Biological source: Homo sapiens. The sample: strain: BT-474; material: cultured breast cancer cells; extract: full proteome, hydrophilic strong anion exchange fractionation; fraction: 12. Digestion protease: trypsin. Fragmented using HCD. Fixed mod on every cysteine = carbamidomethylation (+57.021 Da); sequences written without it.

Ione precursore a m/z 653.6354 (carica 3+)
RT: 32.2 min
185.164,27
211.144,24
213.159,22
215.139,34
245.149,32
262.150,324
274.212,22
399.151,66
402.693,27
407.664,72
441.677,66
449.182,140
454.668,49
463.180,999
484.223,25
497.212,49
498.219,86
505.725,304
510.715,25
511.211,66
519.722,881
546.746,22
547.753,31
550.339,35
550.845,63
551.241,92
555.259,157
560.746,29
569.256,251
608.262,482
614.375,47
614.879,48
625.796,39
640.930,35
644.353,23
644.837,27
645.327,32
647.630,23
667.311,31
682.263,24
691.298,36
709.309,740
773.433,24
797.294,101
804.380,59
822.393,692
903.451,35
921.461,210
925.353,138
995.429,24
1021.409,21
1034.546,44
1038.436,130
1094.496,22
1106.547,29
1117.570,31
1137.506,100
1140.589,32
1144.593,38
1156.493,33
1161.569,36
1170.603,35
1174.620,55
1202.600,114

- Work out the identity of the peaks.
  185.16: int. LV-CO | 213.16: int. LV | 215.14: int. LT | 262.15: y(2) | 399.15: b(6)²⁺ | 402.69: y(8)-H2O²⁺ | 454.67: b(7)-NH3²⁺ | 463.18: b(7)²⁺ | 510.72: b(8)-H2O²⁺ | 511.21: b(8)-NH3²⁺ | 519.72: b(8)²⁺ | 551.24: y(5) | 560.75: b(9)-NH3²⁺ | 569.26: b(9)²⁺ | 608.26: y(6) | 625.80: b(10)²⁺ | 647.63: precursor-H2O³⁺ | 667.31: b(11)-H2O²⁺ | 682.26: b(5) | 691.30: y(7)-H2O | 709.31: y(7) | 797.29: b(6) | 804.38: y(8)-H2O | 822.39: y(8) | 903.45: y(9)-H2O | 921.46: y(9) | 925.35: b(7) | 1021.41: b(8)-NH3 | 1034.55: y(10) | 1038.44: b(8) | 1137.51: b(9) | 1144.59: y(11)-H2O

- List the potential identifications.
  - [Carbamyl]-YNHSHDQLVLTGSSDSR [0.99]